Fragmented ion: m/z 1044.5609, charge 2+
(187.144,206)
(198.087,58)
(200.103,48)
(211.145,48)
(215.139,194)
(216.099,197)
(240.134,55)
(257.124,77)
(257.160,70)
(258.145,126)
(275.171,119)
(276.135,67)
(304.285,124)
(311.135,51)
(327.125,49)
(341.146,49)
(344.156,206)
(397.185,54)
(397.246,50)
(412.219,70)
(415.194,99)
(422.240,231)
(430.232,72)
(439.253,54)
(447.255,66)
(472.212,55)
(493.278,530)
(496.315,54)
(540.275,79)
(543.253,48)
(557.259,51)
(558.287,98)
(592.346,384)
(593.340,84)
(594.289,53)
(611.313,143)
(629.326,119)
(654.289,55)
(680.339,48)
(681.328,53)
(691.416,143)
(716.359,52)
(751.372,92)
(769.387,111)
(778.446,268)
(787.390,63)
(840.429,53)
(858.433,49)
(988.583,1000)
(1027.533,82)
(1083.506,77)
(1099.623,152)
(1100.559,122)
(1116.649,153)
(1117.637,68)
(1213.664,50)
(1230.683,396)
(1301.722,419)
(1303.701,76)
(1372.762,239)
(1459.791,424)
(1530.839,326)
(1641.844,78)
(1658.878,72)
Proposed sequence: TLSQQASAANQPLSVVAFQK (confident)
Chemical formula: C91H150N26O30
Calculated monoisotopic mass: 2087.1011 Da
Mass error: +2.9 ppm
Share of listed intensity explained: 83%
Bond coverage: 15 of 19
From protein: Importin-beta N-terminal domain-containing protein (TGGT1_223540, S7UWB9)
Protein's organism: Toxoplasma gondii
Ion assignments: 275.171: y2 +QK, 422.240: y3 +F, 493.278: y4 +A, 592.346: y5 +V, 691.416: y6 +V, 778.446: y7 +S, 988.583: y9 +PL, 1116.649: y10 +Q, 1230.683: y11 +N, 1301.722: y12 +A, 1372.762: y13 +A, 1459.791: y14 +S, 1530.839: y15 +A, 1658.878: y16 +Q, 215.139: b2 +TL, 430.232: b4 +SQ, 558.287: b5 +Q, 629.326: b6 +A, 716.359: b7 +S, 787.390: b8 +A, 858.433: b9 +A, 257.160: y2-H2O, 258.145: y2-NH3, 1099.623: y10-NH3, 1213.664: y11-NH3, 412.219: b4-H2O, 540.275: b5-H2O, 611.313: b6-H2O, 769.387: b8-H2O, 840.429: b9-H2O, 1083.506: b11-NH3, 187.144: a2, 198.087: internal SQ-H2O, 200.103: internal QA, 211.145: internal PL, 216.099: internal SQ, 257.124: internal QQ, 276.135: internal FQ, 344.156: internal SQQ, 397.246: internal PLSV, 415.194: internal SQQA, 496.315: internal PLSVV

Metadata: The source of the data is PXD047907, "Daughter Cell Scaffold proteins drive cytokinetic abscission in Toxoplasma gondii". The sample originates from Toxoplasma gondii GT1. Sample details: material: tachyzoites. The protein sample was treated with trypsin for digestion. The instrument in this experiment was Q Exactive.